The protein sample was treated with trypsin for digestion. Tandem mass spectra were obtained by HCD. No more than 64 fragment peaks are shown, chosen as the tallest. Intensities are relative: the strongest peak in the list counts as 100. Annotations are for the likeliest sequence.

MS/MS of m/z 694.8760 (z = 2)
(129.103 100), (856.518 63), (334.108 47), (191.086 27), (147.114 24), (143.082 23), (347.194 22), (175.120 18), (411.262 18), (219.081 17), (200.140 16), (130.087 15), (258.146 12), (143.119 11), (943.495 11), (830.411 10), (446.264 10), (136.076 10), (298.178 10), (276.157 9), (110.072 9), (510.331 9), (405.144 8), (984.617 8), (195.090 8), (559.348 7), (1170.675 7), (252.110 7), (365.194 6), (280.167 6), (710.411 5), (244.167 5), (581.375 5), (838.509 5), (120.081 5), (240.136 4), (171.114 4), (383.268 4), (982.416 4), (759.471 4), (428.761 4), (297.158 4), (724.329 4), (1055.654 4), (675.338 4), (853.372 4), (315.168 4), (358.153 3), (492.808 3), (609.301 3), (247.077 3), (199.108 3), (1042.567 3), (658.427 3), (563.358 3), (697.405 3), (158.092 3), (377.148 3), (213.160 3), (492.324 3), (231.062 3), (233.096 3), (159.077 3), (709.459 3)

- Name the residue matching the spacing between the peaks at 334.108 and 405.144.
  Observed difference: 71.036. Matching residue: alanine (A). Residue mass: 71.037.

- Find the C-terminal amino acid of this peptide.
  That is lysine (K).

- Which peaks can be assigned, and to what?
  y1 at 147.11; y2 at 276.16; y3 at 347.19; y4 at 446.26; y5 at 559.35; y7 at 759.47; y8 at 856.52; y8++ at 428.76; y9 at 984.62; y9++ at 492.81; y10 at 1055.65; y11 at 1170.68; b2 at 219.08; b3 at 334.11; b4 at 405.14; b8 at 830.41; b9 at 943.50; b10 at 1042.57; y1-H2O at 129.10; y1-NH3 at 130.09; y2-H2O at 258.15; y8-H2O at 838.51; a2 at 191.09; a4 at 377.15; int(VA-CO) at 143.12; int(VA) at 171.11; int(PT) at 199.11; int(AK) at 200.14; int(VL) at 213.16; int(MD) at 247.08; int(PTV-H2O) at 280.17; int(PTV) at 298.18; int(DAK) at 315.17; int(VLVA) at 383.27; int(PTVL) at 411.26; int(PTVLV) at 510.33

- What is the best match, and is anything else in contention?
  1) SMDAKPTVLVAEK - near certain, 99%

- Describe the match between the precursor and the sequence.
  Theoretical m/z = 694.8763, thus error = -0.5 ppm.

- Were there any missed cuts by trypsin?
  None.

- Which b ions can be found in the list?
  b2, b3, b4, b8, b9 and b10.